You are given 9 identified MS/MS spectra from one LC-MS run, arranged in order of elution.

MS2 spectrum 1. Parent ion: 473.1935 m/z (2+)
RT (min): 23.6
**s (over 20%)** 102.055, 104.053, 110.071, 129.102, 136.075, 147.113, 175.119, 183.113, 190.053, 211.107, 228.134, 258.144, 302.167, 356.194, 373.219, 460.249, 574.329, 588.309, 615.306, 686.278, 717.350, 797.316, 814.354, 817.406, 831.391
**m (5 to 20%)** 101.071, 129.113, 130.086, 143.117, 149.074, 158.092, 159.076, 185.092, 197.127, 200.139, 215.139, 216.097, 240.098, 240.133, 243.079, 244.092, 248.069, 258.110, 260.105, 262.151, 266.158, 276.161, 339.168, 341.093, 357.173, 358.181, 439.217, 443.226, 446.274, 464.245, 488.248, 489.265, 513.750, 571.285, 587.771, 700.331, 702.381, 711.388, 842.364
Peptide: MQSC(cam)YEK [98%]
Matched peaks: 129.102 -> y1-H2O | 104.053 -> imm M | 686.278 -> y5 | 797.316 -> y6-NH3 | 136.075 -> imm Y | 147.113 -> y1 | 102.055 -> imm E | 258.144 -> y2-H2O | 130.086 -> y1-NH3 | 101.071 -> imm Q | 439.217 -> y3 | 260.105 -> b2 | 243.079 -> b2-NH3

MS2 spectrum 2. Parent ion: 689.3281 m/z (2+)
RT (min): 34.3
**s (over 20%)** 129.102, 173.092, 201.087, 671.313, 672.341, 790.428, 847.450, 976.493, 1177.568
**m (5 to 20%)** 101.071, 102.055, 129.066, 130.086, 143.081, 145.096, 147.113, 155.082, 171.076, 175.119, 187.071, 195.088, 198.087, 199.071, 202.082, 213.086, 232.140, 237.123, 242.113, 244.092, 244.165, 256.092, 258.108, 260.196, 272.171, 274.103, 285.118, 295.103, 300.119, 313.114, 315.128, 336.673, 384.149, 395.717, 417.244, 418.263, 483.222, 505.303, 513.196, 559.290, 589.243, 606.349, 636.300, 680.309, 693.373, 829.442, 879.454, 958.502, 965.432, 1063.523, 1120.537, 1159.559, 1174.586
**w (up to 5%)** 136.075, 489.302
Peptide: AEGGSEGPSTSGTLK [99%]
Matched peaks: 847.450 -> y9 | 790.428 -> y8 | 173.092 -> a2 | 1177.568 -> y13 | 201.087 -> b2 | 976.493 -> y10 | 129.102 -> y1-H2O | 1063.523 -> y11 | 147.113 -> y1 | 155.082 -> int(GP) | 102.055 -> imm E | 258.108 -> b3 | 606.349 -> y6 | 1120.537 -> y12 | 260.196 -> y2 | 315.128 -> b4 | 187.071 -> int(EG) | 829.442 -> y9-H2O | 418.263 -> y4 | 202.082 -> int(GGS) | 384.149 -> b5-H2O | 130.086 -> y1-NH3 | 244.092 -> int(EGG) | 693.373 -> y7 | 1159.559 -> y13-H2O | 242.113 -> int(GPS) | 256.092 -> int(GSE-H2O) | 395.717 -> y8 2+ | 513.196 -> b6-H2O | 274.103 -> int(GSE)

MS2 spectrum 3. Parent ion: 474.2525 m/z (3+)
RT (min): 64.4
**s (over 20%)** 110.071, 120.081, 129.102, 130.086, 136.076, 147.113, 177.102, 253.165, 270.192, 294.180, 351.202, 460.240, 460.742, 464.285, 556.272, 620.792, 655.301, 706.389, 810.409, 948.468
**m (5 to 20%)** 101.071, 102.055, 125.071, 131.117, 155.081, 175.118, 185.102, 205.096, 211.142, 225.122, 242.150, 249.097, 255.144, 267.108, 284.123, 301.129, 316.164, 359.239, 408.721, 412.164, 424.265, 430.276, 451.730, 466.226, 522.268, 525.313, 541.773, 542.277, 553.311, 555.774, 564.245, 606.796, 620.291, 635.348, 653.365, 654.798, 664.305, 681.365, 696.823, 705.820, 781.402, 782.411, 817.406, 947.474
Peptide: HPWLGASNQALAR [90%]
Matched peaks: 110.071 -> imm H | 175.118 -> y1 | 359.239 -> y3 | 101.071 -> imm Q | 430.276 -> y4
Probably co-isolated: IRPGEQEHYESTIGFK/4 at m/z 473.49, with 147.113 -> y1 | 270.192 -> b2 | 294.180 -> y2 | 351.202 -> y3 | 424.265 -> b4 | 464.285 -> y4 | 553.311 -> b5 | 681.365 -> b6 | 810.409 -> b7 | 947.474 -> b8

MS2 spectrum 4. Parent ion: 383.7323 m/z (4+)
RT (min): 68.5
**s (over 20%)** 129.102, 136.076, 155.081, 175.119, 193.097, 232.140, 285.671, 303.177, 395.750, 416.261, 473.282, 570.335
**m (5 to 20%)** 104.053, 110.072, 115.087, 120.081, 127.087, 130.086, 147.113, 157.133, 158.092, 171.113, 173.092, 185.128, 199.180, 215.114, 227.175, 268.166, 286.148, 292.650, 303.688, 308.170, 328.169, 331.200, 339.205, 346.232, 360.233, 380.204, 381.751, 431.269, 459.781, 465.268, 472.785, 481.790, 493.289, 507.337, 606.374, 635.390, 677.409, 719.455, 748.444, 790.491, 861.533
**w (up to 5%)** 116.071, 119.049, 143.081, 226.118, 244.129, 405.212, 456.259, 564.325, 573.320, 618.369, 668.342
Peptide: GKGHLLLAATPGLAGR [99%]
Matched peaks: 473.282 -> y5 | 303.177 -> y3 | 285.671 -> y6 2+ | 570.335 -> y6 | 416.261 -> y4 | 395.750 -> b8 2+ | 155.081 -> int(PG) | 175.119 -> y1 | 232.140 -> y2 | 431.269 -> b9 2+ | 158.092 -> y1-NH3 | 790.491 -> b8 | 606.374 -> b6 | 215.114 -> y2-NH3 | 861.533 -> b9 | 127.087 -> int(PG-CO) | 719.455 -> b7 | 360.233 -> b7 2+ | 110.072 -> imm H | 185.128 -> int(LA) | 199.180 -> int(LL-CO) | 339.205 -> int(PGLA) | 157.133 -> int(LA-CO) | 115.087 -> int(AA-CO) | 493.289 -> b5 | 481.790 -> b10 2+ | 472.785 -> b10-H2O 2+ | 286.148 -> y3-NH3 | 303.688 -> b6 2+ | 308.170 -> int(GHL) | 227.175 -> int(LL) | 171.113 -> int(GL) | 173.092 -> int(AT) | 268.166 -> int(PGL) | 380.204 -> b4 | 244.129 -> int(AAT) | 226.118 -> b3-NH3 | 143.081 -> int(AA) | 456.259 -> y5-NH3

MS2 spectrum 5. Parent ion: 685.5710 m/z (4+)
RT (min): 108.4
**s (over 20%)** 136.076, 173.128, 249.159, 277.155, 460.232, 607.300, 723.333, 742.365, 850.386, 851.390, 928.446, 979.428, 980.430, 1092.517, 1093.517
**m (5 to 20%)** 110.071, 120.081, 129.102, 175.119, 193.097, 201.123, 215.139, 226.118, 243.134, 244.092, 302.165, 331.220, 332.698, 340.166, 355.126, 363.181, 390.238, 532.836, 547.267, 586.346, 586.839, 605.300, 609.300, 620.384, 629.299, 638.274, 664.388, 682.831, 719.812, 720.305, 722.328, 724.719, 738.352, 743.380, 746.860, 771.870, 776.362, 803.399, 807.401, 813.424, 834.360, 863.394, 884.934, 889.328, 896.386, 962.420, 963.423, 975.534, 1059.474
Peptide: GTHYGLLANSSSIYSEMWHTQSNR [90%]
Matched peaks: 136.076 -> imm Y | 928.446 -> y7 | 742.365 -> y6 | 719.812 -> y11 2+ | 175.119 -> y1 | 605.300 -> y5 | 638.274 -> y10 2+ | 110.071 -> imm H | 629.299 -> b6 | 813.424 -> b8 | 1059.474 -> y8 | 863.394 -> y14 2+ | 776.362 -> b15 2+
Probably co-isolated: YLLEQDFPGMR/2 at m/z 684.83, with 277.155 -> b2 | 363.181 -> y3 | 390.238 -> b3 | 460.232 -> y4 | 607.300 -> y5 | 722.328 -> y6 | 850.386 -> y7 | 979.428 -> y8 | 1092.517 -> y9

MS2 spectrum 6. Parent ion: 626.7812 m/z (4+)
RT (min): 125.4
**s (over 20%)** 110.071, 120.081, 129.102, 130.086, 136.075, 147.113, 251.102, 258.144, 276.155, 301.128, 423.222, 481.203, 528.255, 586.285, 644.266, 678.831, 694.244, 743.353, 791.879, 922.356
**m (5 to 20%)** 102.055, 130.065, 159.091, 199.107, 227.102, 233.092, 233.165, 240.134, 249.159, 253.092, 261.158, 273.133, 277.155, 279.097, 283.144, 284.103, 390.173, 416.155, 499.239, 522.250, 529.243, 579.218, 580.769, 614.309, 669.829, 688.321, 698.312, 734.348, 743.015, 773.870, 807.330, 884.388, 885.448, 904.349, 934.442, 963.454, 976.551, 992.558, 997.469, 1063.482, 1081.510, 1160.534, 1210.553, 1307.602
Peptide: DYYHDLDPEEARDWLYFEK [99%]
Matched peaks: 251.102 -> a2 | 136.075 -> imm Y | 791.879 -> y12 2+ | 120.081 -> imm F | 528.255 -> y12 3+ | 922.356 -> b7 | 147.113 -> y1 | 743.353 -> y11 2+ | 678.831 -> y10 2+ | 110.071 -> imm H | 481.203 -> int(HDLD) | 301.128 -> int(YH) | 129.102 -> y1-H2O | 694.244 -> b5 | 423.222 -> y3 | 258.144 -> y2-H2O | 130.086 -> y1-NH3 | 586.285 -> y4 | 276.155 -> y2 | 416.155 -> int(YHD) | 807.330 -> b6 | 614.309 -> y9 2+ | 253.092 -> int(HD) | 279.097 -> b2 | 734.348 -> y11-H2O 2+ | 579.218 -> b4 | 227.102 -> int(PE) | 102.055 -> imm E | 199.107 -> int(PE-CO) | 963.454 -> y15 2+ | 249.159 -> int(LY-CO) | 277.155 -> int(LY) | 273.133 -> int(YH-CO) | 698.312 -> int(PEEARD) | 529.243 -> int(YHDL) | 159.091 -> imm W | 688.321 -> y16 3+ | 904.349 -> b7-H2O | 669.829 -> y10-H2O 2+ | 885.448 -> y6

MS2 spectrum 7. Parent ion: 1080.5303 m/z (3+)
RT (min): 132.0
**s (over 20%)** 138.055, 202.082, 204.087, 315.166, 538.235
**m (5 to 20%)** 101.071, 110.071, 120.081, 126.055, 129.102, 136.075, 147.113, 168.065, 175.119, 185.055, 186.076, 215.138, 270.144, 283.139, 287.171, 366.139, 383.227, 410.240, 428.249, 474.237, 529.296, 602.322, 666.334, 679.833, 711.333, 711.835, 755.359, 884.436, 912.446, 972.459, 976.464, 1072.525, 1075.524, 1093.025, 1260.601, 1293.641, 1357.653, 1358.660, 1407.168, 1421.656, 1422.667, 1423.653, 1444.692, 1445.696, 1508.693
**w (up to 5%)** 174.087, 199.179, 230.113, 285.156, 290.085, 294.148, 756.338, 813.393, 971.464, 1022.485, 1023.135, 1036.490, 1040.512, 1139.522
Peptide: SNLLTQDNGILTFSNLSPGQYYFKPM(ox)M(ox)K [90%]
Matched peaks: 202.082 -> b2 | 315.166 -> b3 | 538.235 -> y4 | 1422.667 -> y11 isotope | 474.237 -> y4-CH4SO | 129.102 -> y1-H2O | 1421.656 -> y11 | 1358.660 -> y11-CH4SO isotope | 711.835 -> y11 2+ isotope | 1357.653 -> y11-CH4SO | 136.075 -> imm Y | 711.333 -> y11 2+ | 120.081 -> imm F | 428.249 -> b4 | 287.171 -> a3 | 976.464 -> y7 | 1445.696 -> y12-CH4SO isotope | 147.113 -> y1 | 666.334 -> y5 | 1444.692 -> y12-CH4SO | 1508.693 -> y12 | 215.138 -> int(LT) | 283.139 -> int(PGQ) | 410.240 -> b4-H2O | 755.359 -> b7-NH3 | 1075.524 -> y8-CH4SO | 185.055 -> b2-NH3 | 529.296 -> b5 | 1260.601 -> y10-CH4SO | 101.071 -> imm Q | 813.393 -> y6 | 294.148 -> y2 | 1139.522 -> y8 | 230.113 -> int(TQ) | 285.156 -> int(NGI) | 756.338 -> int(PGQYYF) | 174.087 -> a2

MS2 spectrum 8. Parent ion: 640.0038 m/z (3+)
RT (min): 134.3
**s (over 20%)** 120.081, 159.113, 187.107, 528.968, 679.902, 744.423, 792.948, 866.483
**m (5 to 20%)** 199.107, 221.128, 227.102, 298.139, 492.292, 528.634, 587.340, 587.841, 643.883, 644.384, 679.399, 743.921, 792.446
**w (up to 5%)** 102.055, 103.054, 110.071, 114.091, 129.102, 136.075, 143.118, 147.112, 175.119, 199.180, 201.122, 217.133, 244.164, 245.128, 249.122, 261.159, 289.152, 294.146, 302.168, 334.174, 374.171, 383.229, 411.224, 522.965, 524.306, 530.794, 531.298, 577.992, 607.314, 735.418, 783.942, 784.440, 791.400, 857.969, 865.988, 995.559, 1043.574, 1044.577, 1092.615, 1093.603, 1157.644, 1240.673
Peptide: TFGLDDISLHLVALEM(ox)K [90%]
Matched peaks: 120.081 -> imm F | 221.128 -> a2 | 129.102 -> y1-H2O | 110.071 -> imm H | 147.112 -> y1 | 294.146 -> y2 | 249.122 -> b2 | 102.055 -> imm E | 607.314 -> y5

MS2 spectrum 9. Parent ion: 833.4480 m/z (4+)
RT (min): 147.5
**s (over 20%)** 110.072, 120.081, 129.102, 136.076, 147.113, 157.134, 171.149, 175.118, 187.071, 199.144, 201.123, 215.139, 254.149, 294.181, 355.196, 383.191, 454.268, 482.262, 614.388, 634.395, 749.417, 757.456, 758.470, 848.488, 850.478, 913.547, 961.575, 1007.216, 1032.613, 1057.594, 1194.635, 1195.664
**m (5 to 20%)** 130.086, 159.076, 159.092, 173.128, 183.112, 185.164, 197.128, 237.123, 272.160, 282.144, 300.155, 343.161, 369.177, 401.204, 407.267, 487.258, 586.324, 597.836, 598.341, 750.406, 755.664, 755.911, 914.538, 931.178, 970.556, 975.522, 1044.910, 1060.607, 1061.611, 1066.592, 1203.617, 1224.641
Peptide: GELTVVTALFNNQAYHSPATALAIVDNLLFK [90%]
Matched peaks: 120.081 -> imm F | 848.488 -> y7 | 961.575 -> y8 | 749.417 -> y6 | 147.113 -> y1 | 1032.613 -> y9 | 129.102 -> y1-H2O | 187.071 -> b2 | 110.072 -> imm H | 136.076 -> imm Y | 383.191 -> b4-H2O | 294.181 -> y2 | 482.262 -> b5-H2O | 454.268 -> int(PATAL) | 634.395 -> y5 | 401.204 -> b4 | 159.076 -> a2 | 300.155 -> b3 | 272.160 -> a3 | 130.086 -> y1-NH3 | 407.267 -> y3 | 282.144 -> b3-H2O | 343.161 -> int(DNL)

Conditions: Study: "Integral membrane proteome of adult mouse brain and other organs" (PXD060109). The sample was taken from Mus musculus. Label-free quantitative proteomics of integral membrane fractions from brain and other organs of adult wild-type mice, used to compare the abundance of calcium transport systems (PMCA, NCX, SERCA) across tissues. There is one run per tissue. Sample details: genotype: wild type; material: lung; extract: integral membrane fraction (carbonate-extracted); time: adult. Digestion enzyme: trypsin.